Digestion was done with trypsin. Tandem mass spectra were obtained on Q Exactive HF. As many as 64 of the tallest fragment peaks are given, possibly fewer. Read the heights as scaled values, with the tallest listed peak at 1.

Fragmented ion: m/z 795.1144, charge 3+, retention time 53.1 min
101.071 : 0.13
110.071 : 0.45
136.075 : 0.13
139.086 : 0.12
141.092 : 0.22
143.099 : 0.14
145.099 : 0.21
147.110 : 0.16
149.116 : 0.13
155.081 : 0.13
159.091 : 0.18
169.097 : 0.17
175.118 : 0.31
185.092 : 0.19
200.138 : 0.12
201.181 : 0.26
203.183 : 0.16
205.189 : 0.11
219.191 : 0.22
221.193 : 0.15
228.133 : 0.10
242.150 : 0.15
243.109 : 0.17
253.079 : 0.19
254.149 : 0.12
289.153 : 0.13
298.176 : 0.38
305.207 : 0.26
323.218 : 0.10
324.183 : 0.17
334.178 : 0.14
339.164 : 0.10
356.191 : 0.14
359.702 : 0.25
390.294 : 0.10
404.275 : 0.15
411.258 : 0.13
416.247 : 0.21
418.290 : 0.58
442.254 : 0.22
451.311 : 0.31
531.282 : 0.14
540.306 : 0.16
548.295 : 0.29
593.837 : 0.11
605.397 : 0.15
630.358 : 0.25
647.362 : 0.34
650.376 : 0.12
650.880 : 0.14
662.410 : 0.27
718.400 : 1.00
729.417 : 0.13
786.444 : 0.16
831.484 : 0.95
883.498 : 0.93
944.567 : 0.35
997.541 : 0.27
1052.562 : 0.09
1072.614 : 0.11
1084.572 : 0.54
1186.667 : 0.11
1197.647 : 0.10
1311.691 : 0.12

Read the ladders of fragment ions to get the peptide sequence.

With a charge of 3+, the precursor at m/z 795.1144 amounts to 2382.321 Da as a neutral molecule.

The y-ion series, read from the C-terminus, with a start of 19.018 (water plus a proton):
y1 175.118: +156.100 = R
y 531.282: +356.164 = unidentified residues
y 630.358: +99.076 = V
y 729.417: +99.059 = V
y 786.444: +57.027 = G
y 883.498: +97.054 = P
y 997.541: +114.043 = N
y 1084.572: +87.031 = S
y 1197.647: +113.075 = L/I
y 1311.691: +114.044 = N
The gap from the last y ion to the whole peptide (MH+) is 1071.64, which corresponds to unidentified residues

Stepping through the b ions from the N-terminus, beginning from a proton (1.007):
b2 548.295: +547.288 = a gap that could be D + Q, or E + N, or G + W, after taking off the terminal +304.21
b3 647.362: +99.067 = V
b4 718.400: +71.038 = A
b5 831.484: +113.084 = L/I
b6 944.567: +113.083 = L/I
b7 1072.614: +128.047 = Q
b8 1186.667: +114.053 = N

Sequence with mass gaps: <gap 547.288>VALLQNLSNPGVV<gap 356.164>R. L is written for L/I.

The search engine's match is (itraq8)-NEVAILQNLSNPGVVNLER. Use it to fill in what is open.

547.288 Da is (itraq8)-NE, whose residues add up to 547.291.
356.164 Da is NLE, whose residues add up to 356.170.
Its calculated mass is 2382.317 Da, and the precursor gives 2382.321.

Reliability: 0.99
What each peak is:
ion	m/z
Q immonium	101.071
int. PG	155.081
y1	175.118
int. NL-CO	200.138
int. NL	228.133
int. LQ	242.150
int. QN	243.109
int. PGV	254.149
int. LQN	356.191
y8^2	442.254
y4	531.282
b2	548.295
y5	630.358
b3	647.362
b4	718.400
y6	729.417
y7	786.444
b5	831.484
y8	883.498
b6	944.567
y9	997.541
b7	1072.614
y10	1084.572
b8	1186.667
y11	1197.647
y12	1311.691